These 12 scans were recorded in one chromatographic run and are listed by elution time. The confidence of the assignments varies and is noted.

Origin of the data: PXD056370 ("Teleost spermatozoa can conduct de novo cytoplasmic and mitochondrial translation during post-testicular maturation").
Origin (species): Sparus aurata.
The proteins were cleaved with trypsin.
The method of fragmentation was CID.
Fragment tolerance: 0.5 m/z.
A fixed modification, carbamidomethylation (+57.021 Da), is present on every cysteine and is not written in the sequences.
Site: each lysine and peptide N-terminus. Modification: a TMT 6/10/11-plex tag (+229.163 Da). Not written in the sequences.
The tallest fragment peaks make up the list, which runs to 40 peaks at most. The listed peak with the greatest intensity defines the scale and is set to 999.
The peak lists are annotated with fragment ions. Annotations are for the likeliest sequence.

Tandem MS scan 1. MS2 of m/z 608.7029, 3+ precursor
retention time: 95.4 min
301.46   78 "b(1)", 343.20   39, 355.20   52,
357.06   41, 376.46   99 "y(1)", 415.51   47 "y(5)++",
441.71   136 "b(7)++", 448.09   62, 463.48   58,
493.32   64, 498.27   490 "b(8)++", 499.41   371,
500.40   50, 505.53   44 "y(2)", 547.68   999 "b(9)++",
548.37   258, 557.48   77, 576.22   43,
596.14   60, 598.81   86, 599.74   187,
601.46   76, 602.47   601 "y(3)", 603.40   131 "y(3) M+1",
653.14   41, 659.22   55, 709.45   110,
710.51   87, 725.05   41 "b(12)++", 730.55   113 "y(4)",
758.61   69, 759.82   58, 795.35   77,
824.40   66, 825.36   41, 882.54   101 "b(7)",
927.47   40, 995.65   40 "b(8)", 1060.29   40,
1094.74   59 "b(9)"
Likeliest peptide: ASPGQIVIVQPEK
P(correct): 0.99
Precursor mass error: -2.9 ppm | Explained intensity: 57% | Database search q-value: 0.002 | Taxon: Sparus aurata | Measured neutral mass: 1823.087 Da | Residues whose order the peaks leave open: S2-V7

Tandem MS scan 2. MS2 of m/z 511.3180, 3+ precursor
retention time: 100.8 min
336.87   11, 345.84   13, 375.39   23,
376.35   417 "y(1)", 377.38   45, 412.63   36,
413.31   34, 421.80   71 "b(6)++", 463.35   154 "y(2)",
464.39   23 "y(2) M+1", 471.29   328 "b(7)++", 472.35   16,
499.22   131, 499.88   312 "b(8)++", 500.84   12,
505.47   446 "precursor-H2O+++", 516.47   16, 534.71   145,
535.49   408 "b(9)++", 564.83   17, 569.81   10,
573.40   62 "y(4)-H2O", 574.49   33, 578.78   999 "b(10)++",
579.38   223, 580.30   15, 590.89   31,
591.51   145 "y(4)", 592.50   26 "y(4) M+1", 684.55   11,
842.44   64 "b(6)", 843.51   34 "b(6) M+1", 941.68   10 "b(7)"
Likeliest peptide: ELIVSAVGASK
P(correct): 0.99
Precursor mass error: -4.2 ppm | Explained intensity: 81% | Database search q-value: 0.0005 | Taxon: Sparus aurata | Measured neutral mass: 1530.932 Da | Residues whose order the peaks leave open: E1-A6

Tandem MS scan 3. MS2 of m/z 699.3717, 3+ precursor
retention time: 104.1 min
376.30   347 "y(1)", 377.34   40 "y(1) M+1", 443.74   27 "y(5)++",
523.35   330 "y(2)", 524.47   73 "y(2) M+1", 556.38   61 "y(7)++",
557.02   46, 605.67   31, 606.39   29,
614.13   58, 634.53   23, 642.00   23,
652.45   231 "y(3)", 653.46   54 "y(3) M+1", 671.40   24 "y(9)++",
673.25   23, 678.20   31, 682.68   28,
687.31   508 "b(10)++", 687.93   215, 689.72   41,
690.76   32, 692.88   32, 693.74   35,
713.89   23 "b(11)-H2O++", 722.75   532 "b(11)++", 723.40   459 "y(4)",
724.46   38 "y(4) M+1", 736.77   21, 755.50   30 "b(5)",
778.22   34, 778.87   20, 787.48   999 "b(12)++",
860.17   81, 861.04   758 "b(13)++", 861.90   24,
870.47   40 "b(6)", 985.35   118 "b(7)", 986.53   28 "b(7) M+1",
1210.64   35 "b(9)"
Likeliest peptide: AVNQLDDPQYAEFK
P(correct): 0.99
Precursor mass error: -2.8 ppm | Explained intensity: 85% | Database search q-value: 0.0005 | Measured neutral mass: 2095.093 Da | Residues whose order the peaks leave open: A1-L5, P8-Q9

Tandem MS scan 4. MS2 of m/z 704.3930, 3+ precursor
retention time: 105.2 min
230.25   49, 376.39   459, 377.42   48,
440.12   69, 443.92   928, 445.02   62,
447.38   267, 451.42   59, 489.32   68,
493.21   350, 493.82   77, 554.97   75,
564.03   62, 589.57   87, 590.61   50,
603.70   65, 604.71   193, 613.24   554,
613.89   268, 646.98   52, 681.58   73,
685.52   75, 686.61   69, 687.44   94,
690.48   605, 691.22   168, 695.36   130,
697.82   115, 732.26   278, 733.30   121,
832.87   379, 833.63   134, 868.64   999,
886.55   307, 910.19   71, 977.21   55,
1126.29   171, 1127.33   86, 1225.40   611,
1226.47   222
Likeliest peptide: unknown
Measured neutral mass: 2110.157 Da

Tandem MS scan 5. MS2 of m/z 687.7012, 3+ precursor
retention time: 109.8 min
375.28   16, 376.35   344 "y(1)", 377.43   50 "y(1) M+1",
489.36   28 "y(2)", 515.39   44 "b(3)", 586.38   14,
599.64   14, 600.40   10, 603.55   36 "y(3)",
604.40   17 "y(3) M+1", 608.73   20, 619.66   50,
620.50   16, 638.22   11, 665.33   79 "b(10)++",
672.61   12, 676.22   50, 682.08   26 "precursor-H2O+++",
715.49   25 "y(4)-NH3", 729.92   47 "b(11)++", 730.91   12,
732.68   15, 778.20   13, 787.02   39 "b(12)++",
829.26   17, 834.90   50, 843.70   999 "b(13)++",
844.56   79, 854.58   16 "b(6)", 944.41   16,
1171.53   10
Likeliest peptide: DVAPLEDSCLENIK
P(correct): 0.90
Precursor mass error: -2.3 ppm | Explained intensity: 80% | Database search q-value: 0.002 | Taxon: Sparus aurata | Measured neutral mass: 2060.082 Da | Residues whose order the peaks leave open: D1-A3, P4-E6, D7-L10

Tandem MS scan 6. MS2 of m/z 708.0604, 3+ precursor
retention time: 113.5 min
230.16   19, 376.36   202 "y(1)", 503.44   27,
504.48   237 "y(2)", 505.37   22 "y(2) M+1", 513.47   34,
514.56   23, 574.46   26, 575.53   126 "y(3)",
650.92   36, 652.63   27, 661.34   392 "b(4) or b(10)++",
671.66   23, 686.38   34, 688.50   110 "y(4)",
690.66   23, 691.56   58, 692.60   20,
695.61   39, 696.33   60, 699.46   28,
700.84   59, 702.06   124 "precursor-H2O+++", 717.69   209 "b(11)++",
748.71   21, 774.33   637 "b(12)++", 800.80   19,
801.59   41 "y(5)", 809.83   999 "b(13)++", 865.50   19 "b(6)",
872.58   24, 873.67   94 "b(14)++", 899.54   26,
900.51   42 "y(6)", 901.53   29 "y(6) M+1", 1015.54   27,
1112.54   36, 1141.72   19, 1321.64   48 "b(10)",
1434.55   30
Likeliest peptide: LASCGFNENVILAQK
P(correct): 0.99
Precursor mass error: -3.0 ppm | Explained intensity: 82% | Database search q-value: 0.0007 | Taxon: Sparus aurata | Measured neutral mass: 2121.159 Da | Residues whose order the peaks leave open: L1-F6, N7-N9

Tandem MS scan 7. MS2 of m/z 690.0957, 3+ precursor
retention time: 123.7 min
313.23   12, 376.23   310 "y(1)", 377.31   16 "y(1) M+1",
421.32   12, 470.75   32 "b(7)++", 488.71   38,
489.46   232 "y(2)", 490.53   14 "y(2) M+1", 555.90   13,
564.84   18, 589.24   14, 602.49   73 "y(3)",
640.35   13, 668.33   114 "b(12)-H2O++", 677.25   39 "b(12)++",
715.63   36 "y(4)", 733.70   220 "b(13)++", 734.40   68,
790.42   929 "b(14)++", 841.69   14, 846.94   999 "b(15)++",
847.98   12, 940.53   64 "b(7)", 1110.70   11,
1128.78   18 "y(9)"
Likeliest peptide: QAAIEVVPSASALIIK
P(correct): 0.90
Precursor mass error: -2.7 ppm | Explained intensity: 93% | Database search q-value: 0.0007 | Taxon: Sparus aurata | Measured neutral mass: 2067.265 Da | Residues whose order the peaks leave open: Q1-V7, P8-A12

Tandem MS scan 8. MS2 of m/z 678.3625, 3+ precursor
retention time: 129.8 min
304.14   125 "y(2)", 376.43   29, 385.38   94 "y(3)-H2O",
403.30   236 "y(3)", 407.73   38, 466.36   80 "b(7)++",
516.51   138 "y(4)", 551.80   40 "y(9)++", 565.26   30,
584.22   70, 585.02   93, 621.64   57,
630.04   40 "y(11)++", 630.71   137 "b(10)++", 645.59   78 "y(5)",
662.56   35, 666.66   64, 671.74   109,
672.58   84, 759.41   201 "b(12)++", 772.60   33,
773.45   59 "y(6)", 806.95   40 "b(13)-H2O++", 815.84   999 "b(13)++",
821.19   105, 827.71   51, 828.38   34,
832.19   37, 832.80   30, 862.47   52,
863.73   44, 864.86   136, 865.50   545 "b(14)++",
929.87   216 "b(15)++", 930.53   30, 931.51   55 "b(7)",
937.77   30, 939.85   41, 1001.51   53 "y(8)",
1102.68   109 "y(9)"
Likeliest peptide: IMEATGVTDIQEIVER
P(correct): 0.99
Precursor mass error: -2.8 ppm | Explained intensity: 72% | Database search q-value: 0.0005 | Taxon: Sparus aurata | Measured neutral mass: 2032.066 Da | Residues whose order the peaks leave open: I1-T5, G6-V7, D9-I10

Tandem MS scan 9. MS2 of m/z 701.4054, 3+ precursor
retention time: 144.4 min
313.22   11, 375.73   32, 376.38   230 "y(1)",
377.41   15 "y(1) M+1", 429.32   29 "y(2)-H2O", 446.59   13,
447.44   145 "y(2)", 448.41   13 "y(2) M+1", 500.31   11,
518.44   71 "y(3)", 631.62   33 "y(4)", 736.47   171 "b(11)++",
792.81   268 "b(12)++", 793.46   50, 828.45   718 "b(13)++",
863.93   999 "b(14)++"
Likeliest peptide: VEDEVQTLTQVLAAK
P(correct): 0.90
Precursor mass error: -4.4 ppm | Explained intensity: 96% | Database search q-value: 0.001 | Taxon: Sparus aurata | Measured neutral mass: 2101.194 Da | Residues whose order the peaks leave open: V1-V11

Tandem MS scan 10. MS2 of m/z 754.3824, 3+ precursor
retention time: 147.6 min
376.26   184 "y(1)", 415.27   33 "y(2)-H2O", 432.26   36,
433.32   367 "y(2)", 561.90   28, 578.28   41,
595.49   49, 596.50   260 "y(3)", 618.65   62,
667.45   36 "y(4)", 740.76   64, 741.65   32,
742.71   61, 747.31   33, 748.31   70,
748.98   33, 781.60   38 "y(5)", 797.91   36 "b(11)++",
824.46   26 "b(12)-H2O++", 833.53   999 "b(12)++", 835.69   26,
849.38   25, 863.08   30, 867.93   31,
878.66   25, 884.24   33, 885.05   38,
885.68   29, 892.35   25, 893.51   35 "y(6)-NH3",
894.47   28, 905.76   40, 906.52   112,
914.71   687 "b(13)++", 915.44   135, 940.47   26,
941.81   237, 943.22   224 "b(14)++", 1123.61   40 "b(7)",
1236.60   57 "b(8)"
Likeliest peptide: LEMLEDYIDENAYGK
P(correct): 0.99
Precursor mass error: -3.8 ppm | Explained intensity: 69% | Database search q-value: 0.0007 | Taxon: Sparus aurata | Measured neutral mass: 2260.125 Da | Residues whose order the peaks leave open: L1-Y7, D9-E10

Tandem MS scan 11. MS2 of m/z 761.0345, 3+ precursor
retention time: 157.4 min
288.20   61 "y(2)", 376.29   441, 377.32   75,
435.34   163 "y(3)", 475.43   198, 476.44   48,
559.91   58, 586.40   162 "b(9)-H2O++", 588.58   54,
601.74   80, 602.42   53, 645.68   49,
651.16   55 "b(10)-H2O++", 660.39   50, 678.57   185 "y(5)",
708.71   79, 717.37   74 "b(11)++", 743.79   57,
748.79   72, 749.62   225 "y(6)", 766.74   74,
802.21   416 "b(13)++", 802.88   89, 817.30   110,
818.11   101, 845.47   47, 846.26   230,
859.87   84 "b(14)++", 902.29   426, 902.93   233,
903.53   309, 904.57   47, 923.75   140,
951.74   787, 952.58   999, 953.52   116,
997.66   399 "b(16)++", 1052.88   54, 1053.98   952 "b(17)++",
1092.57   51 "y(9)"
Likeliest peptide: GQEDLMNTAEDVADQFLR
P(correct): 0.90
Precursor mass error: -3.4 ppm | Explained intensity: 36% | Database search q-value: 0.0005 | Taxon: Sparus aurata | Measured neutral mass: 2280.082 Da | Residues whose order the peaks leave open: G1-A9, E10-D11

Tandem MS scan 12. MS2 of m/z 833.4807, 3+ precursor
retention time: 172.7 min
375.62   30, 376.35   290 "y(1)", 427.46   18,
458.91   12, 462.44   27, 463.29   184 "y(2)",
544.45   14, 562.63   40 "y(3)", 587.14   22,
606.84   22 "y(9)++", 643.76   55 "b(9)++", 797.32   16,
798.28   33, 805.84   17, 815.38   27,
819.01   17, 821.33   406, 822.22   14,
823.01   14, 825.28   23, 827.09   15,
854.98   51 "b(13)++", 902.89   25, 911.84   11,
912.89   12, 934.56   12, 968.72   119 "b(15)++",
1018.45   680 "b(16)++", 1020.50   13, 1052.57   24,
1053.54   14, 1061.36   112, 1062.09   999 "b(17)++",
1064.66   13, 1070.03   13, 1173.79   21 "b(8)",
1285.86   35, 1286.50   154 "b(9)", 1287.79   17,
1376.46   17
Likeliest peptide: QQCLDLDAIPVLLDLVSK
P(correct): 0.90
Precursor mass error: -1.1 ppm | Explained intensity: 72% | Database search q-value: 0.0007 | Taxon: Sparus aurata | Measured neutral mass: 2497.420 Da | Residues whose order the peaks leave open: Q1-A8, P10-L13, D14-L15